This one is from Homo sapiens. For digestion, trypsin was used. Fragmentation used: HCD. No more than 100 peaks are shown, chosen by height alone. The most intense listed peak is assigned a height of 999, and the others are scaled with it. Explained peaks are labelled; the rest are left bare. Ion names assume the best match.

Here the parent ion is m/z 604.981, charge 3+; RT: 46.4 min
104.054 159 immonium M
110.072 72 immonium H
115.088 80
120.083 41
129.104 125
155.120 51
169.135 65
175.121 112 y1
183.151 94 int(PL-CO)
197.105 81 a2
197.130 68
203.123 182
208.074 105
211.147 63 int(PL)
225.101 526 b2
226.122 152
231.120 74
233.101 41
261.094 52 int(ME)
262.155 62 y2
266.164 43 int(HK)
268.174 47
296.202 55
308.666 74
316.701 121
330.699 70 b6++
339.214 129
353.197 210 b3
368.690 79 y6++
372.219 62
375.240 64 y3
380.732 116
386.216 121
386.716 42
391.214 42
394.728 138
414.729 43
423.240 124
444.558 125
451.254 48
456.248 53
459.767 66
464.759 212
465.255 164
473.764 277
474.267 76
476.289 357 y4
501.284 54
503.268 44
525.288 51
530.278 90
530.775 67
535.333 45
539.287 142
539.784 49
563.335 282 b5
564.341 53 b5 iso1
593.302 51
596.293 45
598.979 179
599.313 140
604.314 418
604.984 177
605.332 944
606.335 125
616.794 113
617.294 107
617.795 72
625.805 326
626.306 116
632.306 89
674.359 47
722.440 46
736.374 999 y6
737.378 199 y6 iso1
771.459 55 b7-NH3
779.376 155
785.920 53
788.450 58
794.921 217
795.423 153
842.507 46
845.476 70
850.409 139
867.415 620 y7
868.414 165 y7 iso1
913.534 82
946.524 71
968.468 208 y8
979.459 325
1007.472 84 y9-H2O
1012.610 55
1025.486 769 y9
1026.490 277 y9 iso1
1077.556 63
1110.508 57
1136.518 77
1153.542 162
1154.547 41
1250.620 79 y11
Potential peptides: {"SHKPLPKGTMMETLSR": 0.99}
Mods: none
Molecular formula: C77H133N23O23S2
Calculated mass: 1811.9386 Da
Matched intensity: 41%
Backbone bonds with an ion: 12 of 15
Measured neutral mass: 1811.921 Da
Residues whose order the peaks leave open: S1-H2, P4-L5, M11-E12